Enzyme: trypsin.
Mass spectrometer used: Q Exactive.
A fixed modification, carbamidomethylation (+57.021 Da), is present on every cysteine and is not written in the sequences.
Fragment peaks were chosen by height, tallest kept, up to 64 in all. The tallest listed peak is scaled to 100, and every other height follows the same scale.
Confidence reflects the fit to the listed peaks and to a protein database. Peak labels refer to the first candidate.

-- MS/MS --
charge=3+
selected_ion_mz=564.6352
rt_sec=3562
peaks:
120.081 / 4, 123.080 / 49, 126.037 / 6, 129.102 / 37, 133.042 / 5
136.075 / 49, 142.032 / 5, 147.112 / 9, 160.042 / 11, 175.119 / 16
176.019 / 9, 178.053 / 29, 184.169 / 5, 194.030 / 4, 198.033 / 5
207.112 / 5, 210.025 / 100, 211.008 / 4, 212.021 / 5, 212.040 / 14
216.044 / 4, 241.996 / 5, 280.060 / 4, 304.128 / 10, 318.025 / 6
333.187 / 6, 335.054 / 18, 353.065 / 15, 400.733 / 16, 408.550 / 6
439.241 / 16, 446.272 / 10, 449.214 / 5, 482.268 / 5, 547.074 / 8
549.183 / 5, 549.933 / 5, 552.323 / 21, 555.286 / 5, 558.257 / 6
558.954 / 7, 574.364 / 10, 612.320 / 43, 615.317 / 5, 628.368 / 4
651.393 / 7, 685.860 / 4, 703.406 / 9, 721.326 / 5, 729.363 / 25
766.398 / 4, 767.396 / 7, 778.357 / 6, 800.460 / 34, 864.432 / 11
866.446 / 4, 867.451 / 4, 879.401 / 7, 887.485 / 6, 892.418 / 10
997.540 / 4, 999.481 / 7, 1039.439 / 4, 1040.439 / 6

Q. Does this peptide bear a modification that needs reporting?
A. No, there is none to report.

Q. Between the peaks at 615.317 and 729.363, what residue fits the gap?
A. The gap equals 114.046 and corresponds to asparagine (N), which has a residue mass of 114.043.

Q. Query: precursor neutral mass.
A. With 1.00728 as the proton mass, (m/z − 1.00728) × 3 = 1690.884 Da.

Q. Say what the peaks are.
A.
175.119: y1 +R
333.187: y3 +SA
446.272: y4 +L
574.364: y5 +K
703.406: y6 +E
800.460: y7 +P
400.733: y7^2+
482.268: y8^2+ +Y
615.317: b6
729.363: b7 +N
892.418: b8 +Y
864.432: a8
558.954: parent-17^3+
136.075: imm(Y)

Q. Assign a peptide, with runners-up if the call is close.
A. SRNIGSNYPEKLSAR - very strong

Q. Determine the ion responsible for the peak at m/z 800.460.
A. You are looking at y7 at m/z 800.460, which corresponds to the last 7 residues (PEKLSAR), charge 1+.

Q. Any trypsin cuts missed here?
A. 2 left uncut: after R2 and K11.

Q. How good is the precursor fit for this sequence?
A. Calc. m/z 564.6323, error +5.1 ppm.

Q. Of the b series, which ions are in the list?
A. b6, b7 and b8.